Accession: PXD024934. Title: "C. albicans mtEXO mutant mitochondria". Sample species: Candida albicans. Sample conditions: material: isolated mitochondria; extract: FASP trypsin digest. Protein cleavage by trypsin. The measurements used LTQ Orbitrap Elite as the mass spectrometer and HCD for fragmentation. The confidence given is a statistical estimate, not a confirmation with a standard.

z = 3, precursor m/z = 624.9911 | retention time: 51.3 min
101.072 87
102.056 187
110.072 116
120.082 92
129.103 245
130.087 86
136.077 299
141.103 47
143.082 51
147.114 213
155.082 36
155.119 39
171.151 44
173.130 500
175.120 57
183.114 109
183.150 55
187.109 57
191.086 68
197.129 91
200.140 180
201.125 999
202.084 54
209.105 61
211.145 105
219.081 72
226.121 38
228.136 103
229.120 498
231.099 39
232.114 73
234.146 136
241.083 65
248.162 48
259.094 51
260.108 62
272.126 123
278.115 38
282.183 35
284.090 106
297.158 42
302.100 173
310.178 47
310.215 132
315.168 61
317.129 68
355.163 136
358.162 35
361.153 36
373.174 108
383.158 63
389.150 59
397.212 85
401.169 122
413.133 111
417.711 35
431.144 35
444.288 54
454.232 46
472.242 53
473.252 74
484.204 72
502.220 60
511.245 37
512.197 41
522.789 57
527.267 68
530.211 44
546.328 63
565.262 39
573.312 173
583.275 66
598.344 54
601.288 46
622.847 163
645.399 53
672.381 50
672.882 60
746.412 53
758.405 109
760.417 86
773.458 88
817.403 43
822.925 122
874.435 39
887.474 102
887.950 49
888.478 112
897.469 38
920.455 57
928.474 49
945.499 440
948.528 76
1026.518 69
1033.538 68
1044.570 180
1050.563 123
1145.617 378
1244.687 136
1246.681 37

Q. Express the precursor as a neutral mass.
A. Mass (neutral) 1871.951 Da, computed as (m/z − 1.00728) × 3.

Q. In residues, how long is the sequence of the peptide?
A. The peptide has 17 residues.

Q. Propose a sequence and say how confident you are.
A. VEEGDVVTVGQC[Carbamidomethyl]RPISK
Confidence: confident
Could also be: nothing close

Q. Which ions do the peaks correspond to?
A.
mz,ion
101.072,imm(Q)
102.056,imm(E)
129.103,y1-H2O
130.087,y1-NH3
147.114,y1
183.150,int PI-CO
201.125,a2
211.145,int PI
229.120,b2
231.099,int EE-CO
234.146,y2
241.083,int EE-H2O
259.094,int EE
272.126,int GDV
284.090,int EGD-H2O
302.100,int EGD
358.162,b3
401.169,int EGDV
431.144,int EEGD
444.288,y4
473.252,y8++
502.220,a5
512.197,b5-H2O
522.789,y9++
530.211,b5
573.312,y10++
622.847,y11++
672.381,y12++
672.882,y12++ M+1
758.405,y14++
760.417,y6
822.925,y15++
888.478,y7
928.474,b9
945.499,y8
1044.570,y9
1145.617,y10
1244.687,y11
Probable co-eluting peptide: TVYNGAVSNVVK, charge 2, m/z 625.84; its peaks: y5 546.328, y6 645.399, y8 773.458, y10 1050.563